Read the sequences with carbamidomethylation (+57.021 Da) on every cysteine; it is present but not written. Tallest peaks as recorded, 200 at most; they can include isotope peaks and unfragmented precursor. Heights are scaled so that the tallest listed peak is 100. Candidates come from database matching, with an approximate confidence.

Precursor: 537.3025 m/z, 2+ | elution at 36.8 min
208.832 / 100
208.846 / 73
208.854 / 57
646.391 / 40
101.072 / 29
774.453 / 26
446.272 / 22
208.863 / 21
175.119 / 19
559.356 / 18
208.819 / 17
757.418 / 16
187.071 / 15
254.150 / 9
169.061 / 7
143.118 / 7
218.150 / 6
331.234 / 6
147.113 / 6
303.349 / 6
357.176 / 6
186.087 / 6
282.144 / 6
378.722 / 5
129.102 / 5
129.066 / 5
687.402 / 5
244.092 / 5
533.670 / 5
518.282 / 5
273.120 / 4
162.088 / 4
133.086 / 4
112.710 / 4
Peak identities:
101.072 → Q immonium
169.061 → b2-H2O
175.119 → y1
187.071 → b2
282.144 → b3-H2O
378.722 → y7-H2O++
446.272 → y4
559.356 → y5
646.391 → y6
757.418 → y7-NH3
774.453 → y7
Peptide candidates:
* EGIQSISALR [0.99]
Formula: C45H80N14O16
Calculated mass: 1072.5877 Da
Precursor error: +2.6 ppm
Intensity explained: 36%
Bonds covered: 6 of 9
Precursor neutral mass: 1072.590 Da
Residues whose order the peaks leave open: E1-G2, S7-L9

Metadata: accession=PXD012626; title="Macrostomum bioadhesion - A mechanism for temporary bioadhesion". This one is from Macrostomum lignano. Conditions of this sample: strain: DV1; material: tail tissue; extract: deglycosylated. Digest: trypsin. The measurements used Q Exactive as the mass spectrometer and HCD for fragmentation.